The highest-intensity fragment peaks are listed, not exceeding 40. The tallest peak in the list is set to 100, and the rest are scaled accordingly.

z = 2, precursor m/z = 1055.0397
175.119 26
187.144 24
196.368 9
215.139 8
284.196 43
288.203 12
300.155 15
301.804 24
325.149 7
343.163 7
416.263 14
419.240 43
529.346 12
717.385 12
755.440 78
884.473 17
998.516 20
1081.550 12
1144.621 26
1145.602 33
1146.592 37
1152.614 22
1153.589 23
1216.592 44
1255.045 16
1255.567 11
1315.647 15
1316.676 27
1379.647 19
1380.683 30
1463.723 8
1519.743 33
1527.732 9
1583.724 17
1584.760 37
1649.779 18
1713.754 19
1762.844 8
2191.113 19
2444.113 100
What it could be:
#1 GLILEGFYAM[Oxidation]NEPELQIR (high)
PTMs: oxidation on M10
Calculated mass: 2108.0612 Da
Mass error: +1.7 ppm
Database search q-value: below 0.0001
Order not shown by the fragments: G1-I3, L4-E5, G6-F7, A9-M10, P13-E14
Annotated peaks:
175.119 26 y1
187.144 24 ?
196.368 9 ?
215.139 8 ?
284.196 43 b3
288.203 12 y2
300.155 15 internal LEG
301.804 24 ?
325.149 7 ?
343.163 7 ?
416.263 14 y3
419.240 43 ?
529.346 12 y4
717.385 12 ?
755.440 78 y6
884.473 17 y7
998.516 20 y8
1081.550 12 ?
1144.621 26 ?
1145.602 33 ?
1146.592 37 ?
1152.614 22 ?
1153.589 23 ?
1216.592 44 y10
1255.045 16 ?
1255.567 11 ?
1315.647 15 ?
1316.676 27 ?
1379.647 19 y11
1380.683 30 ?
1463.723 8 ?
1519.743 33 y13-CH4SO
1527.732 9 ?
1583.724 17 y13
1584.760 37 ?
1649.779 18 ?
1713.754 19 ?
1762.844 8 ?
2191.113 19 ?
2444.113 100 ?

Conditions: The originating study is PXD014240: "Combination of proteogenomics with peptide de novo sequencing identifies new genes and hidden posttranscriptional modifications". This sample is of Sordaria macrospora origin. Sample details: strain: R19027 (wild type); genotype: wild type; genome: PRJNA391581; material: mycelium; time: 7 days; medium: BMM liquid medium; method: trypsin digestion, pH 8. The protein sample was treated with trypsin for digestion.